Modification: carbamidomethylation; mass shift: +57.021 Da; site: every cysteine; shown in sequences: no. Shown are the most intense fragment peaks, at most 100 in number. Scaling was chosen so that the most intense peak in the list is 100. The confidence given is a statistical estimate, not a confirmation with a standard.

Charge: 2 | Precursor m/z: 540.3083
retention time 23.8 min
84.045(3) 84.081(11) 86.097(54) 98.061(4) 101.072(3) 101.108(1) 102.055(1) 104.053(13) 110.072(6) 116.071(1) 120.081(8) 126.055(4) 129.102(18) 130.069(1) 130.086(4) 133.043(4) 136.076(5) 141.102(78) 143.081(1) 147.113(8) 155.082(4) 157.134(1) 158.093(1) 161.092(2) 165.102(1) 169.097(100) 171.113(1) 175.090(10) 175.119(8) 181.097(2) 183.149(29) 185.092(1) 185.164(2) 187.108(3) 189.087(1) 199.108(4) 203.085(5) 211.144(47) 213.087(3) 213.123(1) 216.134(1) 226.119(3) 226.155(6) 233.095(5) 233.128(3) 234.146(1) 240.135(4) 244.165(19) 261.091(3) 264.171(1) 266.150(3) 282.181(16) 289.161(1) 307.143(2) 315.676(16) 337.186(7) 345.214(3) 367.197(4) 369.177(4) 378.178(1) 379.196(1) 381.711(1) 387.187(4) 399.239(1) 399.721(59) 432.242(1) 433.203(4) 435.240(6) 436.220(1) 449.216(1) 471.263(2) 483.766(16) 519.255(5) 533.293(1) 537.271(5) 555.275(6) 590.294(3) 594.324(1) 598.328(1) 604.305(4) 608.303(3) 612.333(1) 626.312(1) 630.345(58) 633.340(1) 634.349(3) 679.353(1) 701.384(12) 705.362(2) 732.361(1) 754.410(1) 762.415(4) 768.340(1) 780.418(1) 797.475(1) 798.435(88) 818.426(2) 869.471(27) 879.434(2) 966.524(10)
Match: IPAPAPTSTPK, probability 0.99
Molecular formula: C49H82N12O15
Error: -0.2 ppm
Matched intensity: 81%
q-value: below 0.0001
Protein's organism: Myxococcus xanthus
Measured neutral mass: 1078.602 Da
Peak identities: immonium K-NH3 = 84.08, immonium L/I = 86.10, immonium K = 101.11, y1-H2O = 129.10, y1-NH3 = 130.09, int PA-CO = 141.10, y1 = 147.11, int TS-CO = 161.09, int PA = 169.10, int PT-CO = 171.11, int PT-H2O = 181.10, a2 = 183.15, int TS = 189.09, int PT = 199.11, b2 = 211.14, y2-H2O = 226.16, int APA = 240.14, y2 = 244.17, b3-H2O = 264.17, int PAP = 266.15, b3 = 282.18, y6++ = 315.68, int PAPA = 337.19, y3 = 345.21, int PAPT = 367.20, int PTST = 387.19, y8++ = 399.72, y4 = 432.24, y9++ = 435.24, y10++ = 483.77, y5 = 533.29, int PAPTST = 555.28, y6-H2O = 612.33, y6 = 630.35, y7 = 701.38, y8-H2O = 780.42, y8 = 798.44, y9 = 869.47, y10 = 966.52

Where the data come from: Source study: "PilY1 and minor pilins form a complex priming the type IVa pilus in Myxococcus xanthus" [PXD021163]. Sample from Myxococcus xanthus DK 1622. Sample details: strain: DK1622 derivative. Proteins were cut into peptides with trypsin. Instrument used: Q Exactive.